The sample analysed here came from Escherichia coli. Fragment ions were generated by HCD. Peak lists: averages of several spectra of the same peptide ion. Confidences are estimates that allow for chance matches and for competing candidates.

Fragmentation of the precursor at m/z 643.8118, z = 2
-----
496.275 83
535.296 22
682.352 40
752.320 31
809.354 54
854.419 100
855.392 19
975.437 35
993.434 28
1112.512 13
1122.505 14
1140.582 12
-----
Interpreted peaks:
535.296: y5+
682.352: y6+ +F
854.419: y8+ +GD
752.320: b7+
809.354: b8+ +G
993.434: b10+ +PS
975.437: b10-H2O+
1122.505: b11-H2O+
Ranked matches:
1. Q[Gln->pyro-Glu]LAHGDFGPSFK [probable]
Mods: cyclisation to pyroglutamate on Q1 | Chemical formula: C60H83N15O17 | Intensity explained: 72% | Organism: Escherichia coli | Residues the ladder does not order: Q1-H4, G5-D6, P9-S10, F11-K12